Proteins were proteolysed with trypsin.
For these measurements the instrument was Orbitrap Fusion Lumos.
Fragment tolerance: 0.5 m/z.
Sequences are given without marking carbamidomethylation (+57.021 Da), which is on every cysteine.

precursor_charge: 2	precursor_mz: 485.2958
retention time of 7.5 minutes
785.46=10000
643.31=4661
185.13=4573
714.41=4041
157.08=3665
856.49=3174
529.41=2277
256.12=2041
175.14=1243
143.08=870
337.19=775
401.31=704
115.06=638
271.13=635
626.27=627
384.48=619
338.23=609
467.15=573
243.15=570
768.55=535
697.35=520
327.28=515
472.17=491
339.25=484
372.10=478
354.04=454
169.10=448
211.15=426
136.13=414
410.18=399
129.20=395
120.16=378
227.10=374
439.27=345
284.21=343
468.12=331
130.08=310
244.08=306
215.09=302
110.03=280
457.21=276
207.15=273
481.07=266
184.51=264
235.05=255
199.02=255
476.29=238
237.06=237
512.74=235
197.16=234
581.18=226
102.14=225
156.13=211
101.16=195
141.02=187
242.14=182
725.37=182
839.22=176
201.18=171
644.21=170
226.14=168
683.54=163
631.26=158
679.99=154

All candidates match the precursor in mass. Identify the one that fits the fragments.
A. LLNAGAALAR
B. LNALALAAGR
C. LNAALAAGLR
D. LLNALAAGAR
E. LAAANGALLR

E, i.e. LAAANGALLR. How many b and y ions match? 4 for A, 4 for B, 4 for C, 4 for D and 11 for E.

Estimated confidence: 99%
Peak assignments: 175.14 is y1, 401.31 is y3, 529.41 is y5, 643.31 is y6, 714.41 is y7, 785.46 is y8, 856.49 is y9, 185.13 is b2, 256.12 is b3, 327.28 is b4, 271.13 is y2-NH3, 697.35 is y7-NH3, 157.08 is a2, 476.29 is precursor-H2O++, 644.21 is y6 isotope